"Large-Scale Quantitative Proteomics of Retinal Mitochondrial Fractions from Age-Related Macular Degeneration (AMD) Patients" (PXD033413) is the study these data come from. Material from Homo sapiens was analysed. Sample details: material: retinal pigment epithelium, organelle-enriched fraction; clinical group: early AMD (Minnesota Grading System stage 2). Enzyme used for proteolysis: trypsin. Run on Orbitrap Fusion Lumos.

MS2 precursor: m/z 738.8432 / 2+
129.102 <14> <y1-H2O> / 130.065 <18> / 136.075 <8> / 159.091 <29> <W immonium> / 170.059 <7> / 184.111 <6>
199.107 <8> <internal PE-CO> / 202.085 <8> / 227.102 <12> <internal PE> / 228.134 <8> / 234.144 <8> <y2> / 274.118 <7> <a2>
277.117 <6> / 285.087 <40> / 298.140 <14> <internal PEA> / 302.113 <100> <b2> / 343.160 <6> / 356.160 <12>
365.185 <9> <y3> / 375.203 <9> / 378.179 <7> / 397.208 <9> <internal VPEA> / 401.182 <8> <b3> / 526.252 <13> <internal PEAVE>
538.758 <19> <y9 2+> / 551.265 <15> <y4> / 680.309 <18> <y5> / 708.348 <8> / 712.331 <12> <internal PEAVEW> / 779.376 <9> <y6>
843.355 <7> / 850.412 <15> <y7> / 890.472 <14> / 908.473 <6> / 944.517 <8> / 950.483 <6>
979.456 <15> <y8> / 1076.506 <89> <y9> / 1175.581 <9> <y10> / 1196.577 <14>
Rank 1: WDVPEAVEWMSK 0.99
Modifications: none
Elemental formula: C68H97N15O20S
Error: -2.5 ppm
Explained intensity: 68%
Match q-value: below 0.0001
Protein: Mitochondrial enolase superfamily member 1 (ENOSF1, Q7L5Y1)
Species: Homo sapiens